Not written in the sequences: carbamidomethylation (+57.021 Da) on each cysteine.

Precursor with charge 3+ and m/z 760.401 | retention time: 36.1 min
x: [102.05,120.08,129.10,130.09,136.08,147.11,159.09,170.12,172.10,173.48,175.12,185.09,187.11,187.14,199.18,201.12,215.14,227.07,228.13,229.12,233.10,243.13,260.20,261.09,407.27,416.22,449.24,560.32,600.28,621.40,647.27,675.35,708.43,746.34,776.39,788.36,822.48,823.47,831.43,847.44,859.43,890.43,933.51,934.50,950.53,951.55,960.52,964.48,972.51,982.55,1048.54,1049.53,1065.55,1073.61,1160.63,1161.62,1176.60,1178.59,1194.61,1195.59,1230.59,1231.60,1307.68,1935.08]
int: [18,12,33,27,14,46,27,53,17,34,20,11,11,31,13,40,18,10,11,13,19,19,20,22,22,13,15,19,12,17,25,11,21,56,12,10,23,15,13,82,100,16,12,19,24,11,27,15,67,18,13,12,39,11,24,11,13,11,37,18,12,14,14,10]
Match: KMEEEVLLLEDQNSK[hydroxyisobutyryl]FIK
Reliability: 90%
Could also be: none in contention
Modifications: hydroxyisobutyrylation on K15
Molecular formula: C101H167N23O34S
From protein: Myosin-10 (Myh10, Q61879)
Residues: 982-999
Protein's organism: Mus musculus
Order taken from the database: K1-E5
Assigned peaks: 102.05 = imm E | 120.08 = imm F | 129.10 = y1-H2O | 130.09 = y1-NH3 | 147.11 = y1 | 201.12 = internal EV-CO | 215.14 = internal LE-CO | 229.12 = internal EV | 233.10 = internal ME-CO | 243.13 = internal LE | 260.20 = y2 | 261.09 = internal ME | 407.27 = y3 | 416.22 = internal NSK[hydroxyisobutyryl] | 449.24 = internal SK[hydroxyisobutyryl]F | 621.40 = y4 | 647.27 = b5 | 708.43 = y5 | 746.34 = b6 | 822.48 = y6 | 831.43 = a7 | 859.43 = b7 | 933.51 = y7-NH3 | 950.53 = y7 | 972.51 = b8 | 1048.54 = y8-NH3 | 1065.55 = y8 | 1176.60 = y9-H2O | 1194.61 = y9 | 1307.68 = y10

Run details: Organism of origin: Mus musculus. Peptides were generated by digestion with trypsin. Recorded with HCD fragmentation (instrument: Q Exactive Plus).